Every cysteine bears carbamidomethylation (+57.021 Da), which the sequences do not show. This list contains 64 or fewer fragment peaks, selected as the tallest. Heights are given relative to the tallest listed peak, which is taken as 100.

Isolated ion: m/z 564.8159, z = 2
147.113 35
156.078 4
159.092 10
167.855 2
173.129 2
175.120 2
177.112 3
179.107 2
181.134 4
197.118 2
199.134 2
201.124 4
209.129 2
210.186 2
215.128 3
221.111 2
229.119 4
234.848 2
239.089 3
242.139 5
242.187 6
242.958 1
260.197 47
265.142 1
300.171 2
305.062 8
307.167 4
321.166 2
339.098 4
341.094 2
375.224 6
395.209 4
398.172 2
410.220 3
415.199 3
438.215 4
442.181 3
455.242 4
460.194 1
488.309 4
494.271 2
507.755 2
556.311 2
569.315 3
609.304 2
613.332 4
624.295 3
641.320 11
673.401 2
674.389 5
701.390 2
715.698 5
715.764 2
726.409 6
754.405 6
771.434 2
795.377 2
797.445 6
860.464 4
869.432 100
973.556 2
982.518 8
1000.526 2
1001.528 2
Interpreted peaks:
- 147.113: y1
- 201.124: int. LD-CO
- 229.119: int. LD
- 242.187: y2-H2O
- 260.197: y2
- 300.171: y5-NH3^2
- 321.166: b6^2
- 375.224: y3
- 488.309: y4
- 556.311: parent-NH3^2
- 613.332: a6
- 624.295: b6-NH3
- 641.320: b6
- 726.409: a7
- 754.405: b7
- 869.432: b8
- 982.518: b9
- 1000.526: y9
- 1001.528: y9 iso1
Leading candidate: KAEPSQLDIK
Posterior probability: 85%
Elemental formula: C49H85N13O17 | Monoisotopic mass: 1127.6186 Da | Termini: one end was not made by the enzyme | Residues whose order the peaks leave open: A2-Q6

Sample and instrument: The sample under study is from Mus musculus. Conditions of this sample: material: cerebrospinal fluid. Proteolysis: trypsin. Recorded with HCD fragmentation (instrument: Q Exactive HF).